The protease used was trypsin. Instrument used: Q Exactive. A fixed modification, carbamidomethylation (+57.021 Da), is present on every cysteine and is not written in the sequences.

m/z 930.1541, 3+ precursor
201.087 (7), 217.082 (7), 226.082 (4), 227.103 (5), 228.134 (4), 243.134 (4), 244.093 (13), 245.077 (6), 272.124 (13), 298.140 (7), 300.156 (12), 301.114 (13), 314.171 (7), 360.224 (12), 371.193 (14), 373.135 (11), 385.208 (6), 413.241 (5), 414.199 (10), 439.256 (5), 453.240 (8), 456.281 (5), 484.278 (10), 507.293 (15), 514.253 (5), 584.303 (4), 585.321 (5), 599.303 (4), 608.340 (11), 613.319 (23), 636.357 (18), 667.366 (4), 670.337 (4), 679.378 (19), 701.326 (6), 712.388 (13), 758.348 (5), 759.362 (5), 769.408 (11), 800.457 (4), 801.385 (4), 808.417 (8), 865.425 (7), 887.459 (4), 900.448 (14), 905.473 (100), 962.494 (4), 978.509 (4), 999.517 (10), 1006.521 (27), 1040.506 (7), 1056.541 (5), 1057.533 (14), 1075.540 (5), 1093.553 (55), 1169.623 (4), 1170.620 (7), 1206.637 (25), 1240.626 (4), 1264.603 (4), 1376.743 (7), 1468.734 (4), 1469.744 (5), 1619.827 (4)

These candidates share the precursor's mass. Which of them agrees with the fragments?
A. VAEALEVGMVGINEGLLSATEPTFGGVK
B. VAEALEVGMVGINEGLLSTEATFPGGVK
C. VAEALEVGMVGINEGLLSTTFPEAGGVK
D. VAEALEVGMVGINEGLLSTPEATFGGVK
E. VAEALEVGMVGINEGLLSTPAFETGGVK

VAEALEVGMVGINEGLLSTPEATFGGVK, candidate D.

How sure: confident
Ions assigned: internal AE at 201.087, internal NE-H2O at 226.082, internal PE at 227.103, internal IN at 228.134, internal LE at 243.134, internal NE at 244.093, internal AEA at 272.124, internal PEA at 298.140, b3 at 300.156, internal NEG at 301.114, internal EAL at 314.171, y4 at 360.224, b4 at 371.193, internal AEAL at 385.208, internal ALEV at 413.241, internal GINE at 414.199, y9^2 at 453.240, a5 at 456.281, b5 at 484.278, y5 at 507.293, a6 at 585.321, y6 at 608.340, b6 at 613.319, y7 at 679.378, b7 at 712.388, b8 at 769.408, y8 at 808.417, y9-H2O at 887.459, b9 at 900.448, y9 at 905.473, b10 at 999.517, y10 at 1006.521, b11 at 1056.541, y11-H2O at 1075.540, y11 at 1093.553, b12 at 1169.623, y12 at 1206.637, y14 at 1376.743, b15 at 1469.744, y16 at 1619.827